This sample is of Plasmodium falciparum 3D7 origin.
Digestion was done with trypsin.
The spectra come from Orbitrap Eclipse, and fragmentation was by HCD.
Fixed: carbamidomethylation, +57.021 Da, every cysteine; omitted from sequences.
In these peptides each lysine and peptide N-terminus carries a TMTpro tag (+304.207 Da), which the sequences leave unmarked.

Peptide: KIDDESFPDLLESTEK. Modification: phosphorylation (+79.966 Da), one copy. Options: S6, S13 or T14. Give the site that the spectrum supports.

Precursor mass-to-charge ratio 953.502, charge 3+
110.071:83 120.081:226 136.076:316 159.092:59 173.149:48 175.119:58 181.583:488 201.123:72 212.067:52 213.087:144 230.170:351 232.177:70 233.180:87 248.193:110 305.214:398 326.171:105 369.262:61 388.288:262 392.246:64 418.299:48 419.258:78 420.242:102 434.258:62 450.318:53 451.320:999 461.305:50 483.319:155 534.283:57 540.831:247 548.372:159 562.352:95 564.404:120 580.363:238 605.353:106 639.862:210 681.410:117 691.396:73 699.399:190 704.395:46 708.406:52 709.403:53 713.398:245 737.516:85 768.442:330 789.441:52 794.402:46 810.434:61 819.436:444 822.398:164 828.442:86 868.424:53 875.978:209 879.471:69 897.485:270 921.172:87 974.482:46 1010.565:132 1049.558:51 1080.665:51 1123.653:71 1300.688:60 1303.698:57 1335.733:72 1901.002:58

Take y_4 at 768.442, y_5 at 897.485 and y_6 at 1010.565: this evidence fits S6 and not S13. For y_4 at 768.442, y_5 at 897.485 and y_6 at 1010.565, S6 gives a match and placement on T14 gives none. The location is S6: KIDDES[Phospho]FPDLLESTEK.

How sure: 0.99
Annotation: 451.320 (y_1); 580.363 (y_2); 681.410 (y_3); 768.442 (y_4); 897.485 (y_5); 1010.565 (y_6); 1123.653 (y_7); 1335.733 (y_9); 737.516 (b_1); 369.262 (b_1++); 483.319 (b_3++); 1080.665 (b_4); 540.831 (b_4++); 605.353 (b_5++); 868.424 (b_9++); 562.352 (y_2-H2O); 879.471 (y_5-H2O); 639.862 (b_6-H3PO4++); 713.398 (b_7-H3PO4++); 819.436 (b_9-H3PO4++); 875.978 (b_10-H3PO4++); 213.087 (int PD); 326.171 (int PDL); 120.081 (imm. F); 305.214 (intact tag)